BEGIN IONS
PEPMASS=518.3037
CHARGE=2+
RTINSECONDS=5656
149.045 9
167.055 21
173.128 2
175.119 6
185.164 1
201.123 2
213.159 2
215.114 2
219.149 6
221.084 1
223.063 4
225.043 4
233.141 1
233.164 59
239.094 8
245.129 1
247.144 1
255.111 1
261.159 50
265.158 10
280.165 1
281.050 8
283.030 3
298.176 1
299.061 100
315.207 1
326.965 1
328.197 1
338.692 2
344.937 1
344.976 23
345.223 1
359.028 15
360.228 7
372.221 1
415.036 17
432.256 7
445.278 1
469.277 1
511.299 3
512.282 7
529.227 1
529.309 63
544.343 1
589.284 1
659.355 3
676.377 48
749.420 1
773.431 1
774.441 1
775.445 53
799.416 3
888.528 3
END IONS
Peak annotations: 175.12 (y1), 345.22 (y3), 432.26 (y4), 529.31 (y5), 265.16 (y5++), 676.38 (y6), 338.69 (y6++), 775.45 (y7), 888.53 (y8), 261.16 (b2), 360.23 (b3), 215.11 (y2-NH3), 328.20 (y3-NH3), 511.30 (y5-H2O), 512.28 (y5-NH3), 659.36 (y6-NH3), 233.16 (a2), 173.13 (int. SL-CO), 185.16 (int. LV-CO), 201.12 (int. SL), 213.16 (int. LV), 219.15 (int. VF-CO), 245.13 (int. FP), 247.14 (int. VF), 280.17 (int. PSL-H2O), 298.18 (int. PSL)
Ranking:
- FLVFPSLGR (99%)
Mods: none | Chemical formula: C51H78N12O11 | Mass error: +1.5 ppm | Intensity explained: 60% | Protein: VRK serine/threonine kinase 3 (Vrk3, F7F2H0) | Position in protein: 256-264

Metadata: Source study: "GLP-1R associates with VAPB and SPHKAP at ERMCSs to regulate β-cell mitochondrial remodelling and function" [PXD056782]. Sample species: Rattus norvegicus. Sample details: material: beta cell line (insulinoma cells); extract: anti-FLAG co-immunoprecipitate, on-bead tryptic digest. The protein sample was treated with trypsin for digestion. Precursors were fragmented using HCD; instrument: Q Exactive.